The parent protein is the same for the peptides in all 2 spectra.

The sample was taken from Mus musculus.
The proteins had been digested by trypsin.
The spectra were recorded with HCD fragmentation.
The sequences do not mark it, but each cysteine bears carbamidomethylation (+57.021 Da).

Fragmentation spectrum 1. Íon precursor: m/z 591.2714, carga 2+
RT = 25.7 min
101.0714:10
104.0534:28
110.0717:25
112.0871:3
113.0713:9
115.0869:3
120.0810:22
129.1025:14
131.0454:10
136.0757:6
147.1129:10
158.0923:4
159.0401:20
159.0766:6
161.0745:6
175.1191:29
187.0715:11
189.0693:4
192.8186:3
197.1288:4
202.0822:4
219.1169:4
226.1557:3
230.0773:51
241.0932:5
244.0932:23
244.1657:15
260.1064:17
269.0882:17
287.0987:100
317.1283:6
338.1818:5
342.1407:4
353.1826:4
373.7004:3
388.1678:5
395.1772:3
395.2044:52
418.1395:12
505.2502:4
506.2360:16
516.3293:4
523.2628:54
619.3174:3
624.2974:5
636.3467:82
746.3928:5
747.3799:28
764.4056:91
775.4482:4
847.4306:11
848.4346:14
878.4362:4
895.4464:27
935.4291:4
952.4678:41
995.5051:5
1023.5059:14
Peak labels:
imm Q 101.0714
imm M 104.0534
imm R-NH3 112.0871
a(1) 131.0454
imm Y 136.0757
y(1)-NH3 158.0923
b(1) 159.0401
internal GM-CO 161.0745
y(1) 175.1191
internal GM 189.0693
a(2) 202.0822
b(2) 230.0773
internal MQ 260.1064
b(3)-H2O 269.0882
b(3) 287.0987
internal GMQ 317.1283
y(2) 338.1818
internal AGMQ 388.1678
y(3) 395.2044
b(4) 418.1395
y(4)-H2O 505.2502
y(4)-NH3 506.2360
y(4) 523.2628
y(5)-NH3 619.3174
y(5) 636.3467
y(6)-NH3 747.3799
y(6) 764.4056
y(7) 895.4464
y(8) 952.4678
y(9) 1023.5059
Plausible peptides:
1) [+43.0058]-DAGMQLQGYR: very likely

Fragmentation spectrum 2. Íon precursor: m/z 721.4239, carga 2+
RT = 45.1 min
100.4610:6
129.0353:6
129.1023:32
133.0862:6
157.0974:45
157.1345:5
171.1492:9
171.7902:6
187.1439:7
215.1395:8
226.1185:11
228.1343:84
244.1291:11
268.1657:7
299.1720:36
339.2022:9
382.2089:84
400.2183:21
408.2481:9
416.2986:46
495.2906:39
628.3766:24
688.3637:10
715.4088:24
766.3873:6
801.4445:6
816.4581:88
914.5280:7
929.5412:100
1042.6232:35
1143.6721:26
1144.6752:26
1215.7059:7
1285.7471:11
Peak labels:
a(1) 129.1023
b(1) 157.0974
internal TI-CO 187.1439
internal TI 215.1395
internal AAT-H2O 226.1185
b(2) 228.1343
internal AAT 244.1291
b(3) 299.1720
b(4)-H2O 382.2089
b(4) 400.2183
y(3) 416.2986
b(5)-H2O 495.2906
y(5) 628.3766
y(6) 715.4088
y(7) 816.4581
y(8) 929.5412
y(9) 1042.6232
y(10) 1143.6721
y(10) M+1 1144.6752
y(12) 1285.7471
Plausible peptides:
1) [+43.0058]-IAATILTSPDLRK: very likely

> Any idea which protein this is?
Aspartate aminotransferase, mitochondrial (Got2, P05202).

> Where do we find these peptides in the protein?
DAGMQLQGYR (171-180), IAATILTSPDLRK (326-338).

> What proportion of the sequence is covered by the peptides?
Coverage = 23/430 residues = 5%.